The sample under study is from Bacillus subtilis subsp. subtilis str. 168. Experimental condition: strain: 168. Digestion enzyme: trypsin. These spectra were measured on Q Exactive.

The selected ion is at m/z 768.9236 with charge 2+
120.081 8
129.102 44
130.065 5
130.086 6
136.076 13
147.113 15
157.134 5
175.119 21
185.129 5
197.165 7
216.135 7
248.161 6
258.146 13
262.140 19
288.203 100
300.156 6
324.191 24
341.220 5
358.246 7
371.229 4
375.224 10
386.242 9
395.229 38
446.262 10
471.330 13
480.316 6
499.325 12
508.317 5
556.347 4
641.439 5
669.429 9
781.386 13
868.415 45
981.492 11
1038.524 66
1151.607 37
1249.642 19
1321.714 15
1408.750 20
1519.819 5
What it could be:
#1 KSGLLGISGFSSDLR | secure
Elemental formula: C67H113N19O22; Calculated monoisotopic mass: 1535.8308 Da; Precursor error: +1.2 ppm; Backbone bonds with an ion: 9 of 14; Protein match: Acetate kinase (ackA, P37877); Residues: 269-283; Observed mass: 1535.833 Da; Order not shown by the fragments: G3-L4, G9-D13
Fragment annotation: 120.081 = immonium F | 175.119 = y1 | 216.135 = b2 | 258.146 = internal SGL | 288.203 = y2 | 341.220 = internal GLLG | 358.246 = a4 | 371.229 = internal SGLL | 386.242 = b4 | 471.330 = a5 | 499.325 = b5 | 556.347 = b6 | 641.439 = a7 | 669.429 = b7 | 781.386 = y7 | 868.415 = y8 | 1038.524 = y10 | 1151.607 = y11 | 1249.642 = b13 | 1321.714 = y13 | 1408.750 = y14